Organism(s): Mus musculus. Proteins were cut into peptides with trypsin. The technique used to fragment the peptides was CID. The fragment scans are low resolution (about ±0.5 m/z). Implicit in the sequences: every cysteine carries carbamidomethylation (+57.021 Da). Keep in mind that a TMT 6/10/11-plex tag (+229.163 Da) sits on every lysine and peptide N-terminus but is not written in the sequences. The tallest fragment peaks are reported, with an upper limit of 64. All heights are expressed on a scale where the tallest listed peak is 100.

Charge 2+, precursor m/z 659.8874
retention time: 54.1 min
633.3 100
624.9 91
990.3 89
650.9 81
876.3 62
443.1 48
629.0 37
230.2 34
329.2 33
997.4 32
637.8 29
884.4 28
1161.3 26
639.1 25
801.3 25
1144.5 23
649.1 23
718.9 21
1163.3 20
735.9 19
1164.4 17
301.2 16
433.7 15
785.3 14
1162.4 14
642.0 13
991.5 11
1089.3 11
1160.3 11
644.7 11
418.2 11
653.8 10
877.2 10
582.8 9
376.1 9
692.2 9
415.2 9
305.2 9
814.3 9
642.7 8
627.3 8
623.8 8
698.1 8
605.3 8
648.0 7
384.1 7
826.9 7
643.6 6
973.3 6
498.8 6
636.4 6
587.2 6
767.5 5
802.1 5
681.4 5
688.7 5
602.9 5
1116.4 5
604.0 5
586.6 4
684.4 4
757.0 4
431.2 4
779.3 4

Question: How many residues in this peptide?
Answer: It has 10 residues.

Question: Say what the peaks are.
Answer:
y6	692.2
y7	779.3
y8	876.3
y9	990.3
b1	329.2
b2	443.1
b4	627.3
b5	684.4
b6	785.3
b7	884.4
b8	997.4
b9	1144.5
a1	301.2
a2	415.2
a9	1116.4
precursor-H2O 2+	650.9
y8 iso1	877.2
y9 iso1	991.5

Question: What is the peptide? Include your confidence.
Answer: VNPSGTVLFR [secure]

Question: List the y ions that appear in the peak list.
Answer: y6, y7, y8 and y9.

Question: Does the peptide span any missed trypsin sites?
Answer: No site was missed.

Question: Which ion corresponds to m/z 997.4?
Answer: The peak at m/z 997.4 is assigned to b8, which represents the first 8 residues (VNPSGTVL), charge 1+.

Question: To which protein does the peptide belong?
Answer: Alpha-galactosidase A (Gla, P51569), residues 407 to 416.